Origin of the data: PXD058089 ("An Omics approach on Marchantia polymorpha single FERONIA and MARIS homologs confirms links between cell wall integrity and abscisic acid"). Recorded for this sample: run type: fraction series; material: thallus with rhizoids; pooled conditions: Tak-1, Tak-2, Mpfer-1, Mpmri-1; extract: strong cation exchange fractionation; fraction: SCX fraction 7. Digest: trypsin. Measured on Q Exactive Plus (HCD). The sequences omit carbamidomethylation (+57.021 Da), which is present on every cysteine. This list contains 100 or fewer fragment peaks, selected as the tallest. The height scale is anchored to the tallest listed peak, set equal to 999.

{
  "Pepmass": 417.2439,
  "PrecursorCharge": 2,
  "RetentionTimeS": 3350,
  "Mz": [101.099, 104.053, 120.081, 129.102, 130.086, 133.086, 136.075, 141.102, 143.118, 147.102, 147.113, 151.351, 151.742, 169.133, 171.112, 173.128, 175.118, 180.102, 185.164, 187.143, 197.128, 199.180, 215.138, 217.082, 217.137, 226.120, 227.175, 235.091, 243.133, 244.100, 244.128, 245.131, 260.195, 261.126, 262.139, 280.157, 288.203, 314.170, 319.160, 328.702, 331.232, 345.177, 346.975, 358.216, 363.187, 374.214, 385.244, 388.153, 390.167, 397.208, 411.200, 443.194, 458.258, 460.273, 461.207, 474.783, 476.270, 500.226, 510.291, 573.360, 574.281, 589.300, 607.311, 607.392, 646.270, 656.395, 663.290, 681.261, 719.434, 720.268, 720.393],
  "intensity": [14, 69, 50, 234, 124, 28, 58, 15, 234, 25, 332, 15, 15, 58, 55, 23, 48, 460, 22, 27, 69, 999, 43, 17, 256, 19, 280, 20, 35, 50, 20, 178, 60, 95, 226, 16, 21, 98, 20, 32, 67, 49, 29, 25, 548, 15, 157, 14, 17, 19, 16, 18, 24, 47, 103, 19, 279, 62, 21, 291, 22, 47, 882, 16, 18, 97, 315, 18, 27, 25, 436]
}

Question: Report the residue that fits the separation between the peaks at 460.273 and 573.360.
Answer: Observed difference: 113.087. Matching residue: leucine or isoleucine (L/I). Residue mass: 113.084.

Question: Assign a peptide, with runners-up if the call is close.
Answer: {"LM[Oxidation]LEALK": "confident, 99%"}

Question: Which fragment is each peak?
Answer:
104.053,Imm-M
129.102,y1-H2O
130.086,y1-NH3
147.113,y1
197.128,b2-CH4SO
260.195,y2
261.126,b2
331.232,y3
374.214,b3
385.244,precursor-CH4SO^2
460.273,y4
510.291,b5-CH4SO
573.360,y5
574.281,b5
656.395,y6-CH4SO
720.393,y6